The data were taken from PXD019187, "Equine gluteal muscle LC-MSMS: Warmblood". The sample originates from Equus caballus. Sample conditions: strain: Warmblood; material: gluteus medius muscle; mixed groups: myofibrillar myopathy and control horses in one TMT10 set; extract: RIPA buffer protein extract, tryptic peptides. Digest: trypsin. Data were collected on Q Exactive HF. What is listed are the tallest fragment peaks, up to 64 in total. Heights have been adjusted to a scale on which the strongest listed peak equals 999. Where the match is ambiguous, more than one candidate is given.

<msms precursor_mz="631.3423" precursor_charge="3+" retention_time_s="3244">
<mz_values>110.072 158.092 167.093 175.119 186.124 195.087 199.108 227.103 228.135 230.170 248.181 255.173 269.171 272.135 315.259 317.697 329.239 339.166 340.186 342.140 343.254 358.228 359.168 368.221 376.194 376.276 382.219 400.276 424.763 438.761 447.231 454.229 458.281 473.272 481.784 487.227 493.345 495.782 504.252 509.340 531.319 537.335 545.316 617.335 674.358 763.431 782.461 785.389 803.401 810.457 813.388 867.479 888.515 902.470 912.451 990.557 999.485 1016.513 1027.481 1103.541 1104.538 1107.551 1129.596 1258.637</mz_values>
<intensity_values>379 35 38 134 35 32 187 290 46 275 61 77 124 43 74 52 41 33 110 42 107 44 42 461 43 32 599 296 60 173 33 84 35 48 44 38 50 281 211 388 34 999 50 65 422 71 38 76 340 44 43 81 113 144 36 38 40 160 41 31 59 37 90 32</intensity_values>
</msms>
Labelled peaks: 110.072 imm H, 158.092 y1-17, 167.093 int. GH-28, 175.119 y1, 195.087 int. GH, 199.108 int. PE-28, 227.103 int. PE, 228.135 int. LN, 230.170 whole tag, 269.171 b3^2+, 272.135 y2-17, 315.259 a1, 317.697 b4^2+, 340.186 int. PEL, 343.254 b1, 359.168 y3-17, 376.194 y3, 382.219 b5^2+, 400.276 b2, 438.761 b6^2+, 447.231 y4, 454.229 int. PELN, 487.227 y5-17, 495.782 b7^2+, 504.252 y5, 509.340 a3, 537.335 b3, 545.316 b8^2+, 617.335 y6, 674.358 y7, 763.431 b5, 785.389 y8-18, 803.401 y8, 902.470 y9, 990.557 b7, 999.485 y10-17, 1016.513 y10, 1129.596 y11, 1258.637 y12
Ranking:
  [TMT6plex]-IGHPELNVEGIGASNR	0.99
Intensity explained: 80%; Bond coverage: 14 of 15; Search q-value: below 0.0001; Protein match: Protein phosphatase 1 regulatory subunit 3A (PPP1R3A, A0A5F5Q4B8); Protein's organism: Equus caballus; Observed mass: 1891.005 Da; Stretches of unproven order: S14-N15